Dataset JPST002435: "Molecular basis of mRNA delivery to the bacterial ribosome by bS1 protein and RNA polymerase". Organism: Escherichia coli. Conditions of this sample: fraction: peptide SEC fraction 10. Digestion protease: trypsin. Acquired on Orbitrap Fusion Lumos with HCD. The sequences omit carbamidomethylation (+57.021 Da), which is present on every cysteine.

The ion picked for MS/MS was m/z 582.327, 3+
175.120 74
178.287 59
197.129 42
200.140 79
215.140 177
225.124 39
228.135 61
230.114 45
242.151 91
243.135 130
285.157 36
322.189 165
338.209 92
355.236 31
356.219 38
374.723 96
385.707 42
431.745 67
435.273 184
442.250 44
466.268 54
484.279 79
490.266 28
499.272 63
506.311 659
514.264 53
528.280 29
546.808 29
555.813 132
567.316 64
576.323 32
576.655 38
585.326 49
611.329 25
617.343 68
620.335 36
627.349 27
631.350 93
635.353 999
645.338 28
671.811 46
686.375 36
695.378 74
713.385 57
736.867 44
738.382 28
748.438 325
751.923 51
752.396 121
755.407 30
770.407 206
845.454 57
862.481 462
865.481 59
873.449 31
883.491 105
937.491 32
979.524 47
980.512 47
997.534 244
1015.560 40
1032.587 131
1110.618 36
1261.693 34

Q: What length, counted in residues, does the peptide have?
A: Length: 15 residues.

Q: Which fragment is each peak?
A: y5 (635.353); y4 (506.311); y7 (862.481); y6 (748.438); b9 (997.534); b7 (770.407); y3 (435.273); a2 (215.140); y2 (322.189); y9 (1032.587); b2 (243.135); b7-18 (752.396); b8 (883.491); y6(2+) (374.723); y11(2+) (631.350); b3-18 (338.209); int(LQ) (242.151); b4 (484.279); int(LN-28) (200.140); y12(2+) (695.378); y1 (175.120); y5-18 (617.343); y7(2+) (431.745); b5-18 (567.316); int(LN) (228.135); b8-18 (865.481); b6 (713.385); y7-17 (845.454); b4-18 (466.268); y13(2+) (751.923); b5 (585.326); b9-18 (979.524); b9-17 (980.512); int(QT) (230.114); y9-17 (1015.560); b2-18 (225.124); p-17(3+) (576.655); b3 (356.219); int(GLN) (285.157); y12-18(2+) (686.375); b10 (1110.618); y11 (1261.693); p-18(3+) (576.323); int(ILQ) (355.236)

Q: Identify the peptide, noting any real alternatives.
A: EILQTQGLNIEALFR, 99%

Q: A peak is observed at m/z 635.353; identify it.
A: Peak m/z 635.353 -> y5: the last 5 residues (EALFR), charge 1+.

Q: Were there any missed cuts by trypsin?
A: Missed cleavages: none.

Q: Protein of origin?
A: RNA polymerase sigma factor RpoS (rpoS, P13445), residues 315 to 329.